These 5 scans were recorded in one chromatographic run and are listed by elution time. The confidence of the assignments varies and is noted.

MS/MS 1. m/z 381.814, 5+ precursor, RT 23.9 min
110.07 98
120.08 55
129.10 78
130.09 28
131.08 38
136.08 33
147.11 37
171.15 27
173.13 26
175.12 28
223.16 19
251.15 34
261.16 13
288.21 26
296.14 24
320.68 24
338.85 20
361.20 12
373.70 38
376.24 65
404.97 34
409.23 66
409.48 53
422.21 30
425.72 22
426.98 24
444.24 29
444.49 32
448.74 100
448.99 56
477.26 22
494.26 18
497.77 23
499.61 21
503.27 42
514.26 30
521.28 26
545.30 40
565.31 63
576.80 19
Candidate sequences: {"ISAHLQHLHLDHN[+0.9840]KIK": 0.55, "ISAHLQ[+0.9840]HLHLDHNKIK": 0.15, "ISAHLQHLHLDHNKIK with an M+1 precursor": 0.05}
Fragment matches for the leading candidate: 147.11 (y1 +K) | 503.27 (y8^2+) | 499.61 (y12^3+) | 545.30 (y13^3+ +H) | 409.23 (b4) | 130.09 (y1-NH3) | 494.26 (y8-H2O^2+) | 173.13 (a2) | 110.07 (imm H)

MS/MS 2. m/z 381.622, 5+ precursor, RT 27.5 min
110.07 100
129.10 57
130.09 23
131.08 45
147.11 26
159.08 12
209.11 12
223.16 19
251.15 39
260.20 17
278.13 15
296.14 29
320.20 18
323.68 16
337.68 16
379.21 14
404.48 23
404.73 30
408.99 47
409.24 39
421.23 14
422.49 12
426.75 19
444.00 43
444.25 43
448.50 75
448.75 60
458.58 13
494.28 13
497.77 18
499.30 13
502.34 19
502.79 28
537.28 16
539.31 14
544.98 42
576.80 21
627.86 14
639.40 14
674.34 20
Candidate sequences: {"ISAHLQHLHLDHNKIK": 0.90}
Formula: C85H138N28O22; Theoretical neutral mass: 1903.0540 Da; Order taken from the database: I1-A3, L5-Q6, H7-L8, H9-D11, N13-K14
Fragment matches: 147.11 (y1 +K) | 260.20 (y2 +I) | 502.34 (y4 +NK) | 639.40 (y5 +H) | 320.20 (y5^2+) | 502.79 (y8^2+ +HLD) | 627.86 (y10^2+ +HL) | 499.30 (y12^3+ +LQ) | 544.98 (y13^3+ +H) | 129.10 (y1-H2O) | 130.09 (y1-NH3) | 278.13 (SAH-H2O internal) | 296.14 (SAH internal) | 379.21 (HLQ internal) | 110.07 (imm H)

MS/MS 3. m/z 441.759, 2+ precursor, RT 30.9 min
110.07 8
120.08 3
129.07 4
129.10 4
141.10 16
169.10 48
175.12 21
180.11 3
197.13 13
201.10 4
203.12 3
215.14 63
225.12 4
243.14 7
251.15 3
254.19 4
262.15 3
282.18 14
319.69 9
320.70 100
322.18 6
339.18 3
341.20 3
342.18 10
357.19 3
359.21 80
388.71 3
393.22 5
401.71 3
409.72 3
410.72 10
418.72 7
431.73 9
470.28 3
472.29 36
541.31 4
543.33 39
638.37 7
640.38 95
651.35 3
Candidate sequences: {"EIPAIPSR": 0.99}
Formula: C39H67N11O12; Theoretical neutral mass: 881.4971 Da; Order taken from the database: E1-I2
Fragment matches: 175.12 (y1 +R) | 262.15 (y2 +S) | 359.21 (y3 +P) | 472.29 (y4 +I) | 543.33 (y5 +A) | 640.38 (y6 +P) | 320.70 (y6^2+) | 243.14 (b2 +EI) | 341.20 (y3-H2O) | 342.18 (y3-NH3) | 225.12 (b2-H2O) | 322.18 (b3-H2O) | 393.22 (b4-H2O) | 215.14 (a2) | 141.10 (PA-CO internal) | 169.10 (PA internal) | 282.18 (IPA internal)

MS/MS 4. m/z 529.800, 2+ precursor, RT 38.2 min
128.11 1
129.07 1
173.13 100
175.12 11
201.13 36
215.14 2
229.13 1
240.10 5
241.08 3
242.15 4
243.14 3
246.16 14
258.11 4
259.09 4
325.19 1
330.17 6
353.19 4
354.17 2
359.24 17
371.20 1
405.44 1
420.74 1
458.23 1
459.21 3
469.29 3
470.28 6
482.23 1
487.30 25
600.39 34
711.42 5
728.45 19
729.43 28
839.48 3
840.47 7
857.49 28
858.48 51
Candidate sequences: {"SLEQ[+0.9840]LQLAR": 0.99}
Formula: C45H79N13O16; Theoretical neutral mass: 1057.5768 Da; Order taken from the database: S1-L2
Fragment matches: 175.12 (y1 +R) | 246.16 (y2 +A) | 359.24 (y3 +L) | 487.30 (y4 +Q) | 600.39 (y5 +L) | 729.43 (y6 +Q[+0.9840]) | 858.48 (y7 +E) | 201.13 (b2 +SL) | 330.17 (b3 +E) | 459.21 (b4 +Q[+0.9840]) | 229.13 (y2-NH3) | 469.29 (y4-H2O) | 470.28 (y4-NH3) | 840.47 (y7-H2O) | 420.74 (y7-H2O^2+) | 173.13 (a2) | 215.14 (LE-CO internal) | 241.08 (EQ[+0.9840]-H2O internal) | 242.15 (LQ internal) | 243.14 (LE internal) | 259.09 (EQ[+0.9840] internal) | 371.20 (Q[+0.9840]LQ internal)

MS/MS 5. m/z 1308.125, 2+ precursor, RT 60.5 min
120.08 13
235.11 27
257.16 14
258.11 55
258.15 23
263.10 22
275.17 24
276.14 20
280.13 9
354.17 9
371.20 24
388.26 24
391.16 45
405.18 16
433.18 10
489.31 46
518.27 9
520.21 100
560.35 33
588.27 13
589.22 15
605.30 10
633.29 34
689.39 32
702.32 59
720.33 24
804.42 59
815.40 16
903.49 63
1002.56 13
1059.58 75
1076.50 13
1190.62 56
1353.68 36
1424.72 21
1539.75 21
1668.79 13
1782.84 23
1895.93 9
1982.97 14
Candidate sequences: {"DFQELSLNEDAYMGVVDEATLQK": 0.99}
Formula: C113H175N27O42S; Theoretical neutral mass: 2614.2109 Da; Order taken from the database: D1-F2, Q22-K23
Fragment matches: 275.17 (y2 +QK) | 388.26 (y3 +L) | 489.31 (y4 +T) | 560.35 (y5 +A) | 689.39 (y6 +E) | 804.42 (y7 +D) | 903.49 (y8 +V) | 1002.56 (y9 +V) | 1059.58 (y10 +G) | 1190.62 (y11 +M) | 1353.68 (y12 +Y) | 1424.72 (y13 +A) | 1539.75 (y14 +D) | 1668.79 (y15 +E) | 1782.84 (y16 +N) | 1895.93 (y17 +L) | 263.10 (b2 +DF) | 391.16 (b3 +Q) | 520.21 (b4 +E) | 633.29 (b5 +L) | 720.33 (b6 +S) | 1076.50 (b9 +LNE) | 257.16 (y2-H2O) | 258.15 (y2-NH3) | 702.32 (b6-H2O) | 815.40 (b7-H2O) | 235.11 (a2) | 605.30 (a5) | 258.11 (QE internal) | 276.14 (FQ internal) | 371.20 (QEL internal) | 405.18 (FQE internal) | 518.27 (FQEL internal) | 120.08 (imm F)

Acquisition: Sampled organism(s): Homo sapiens. The protein sample was treated with trypsin for digestion. Method used for fragmentation: HCD.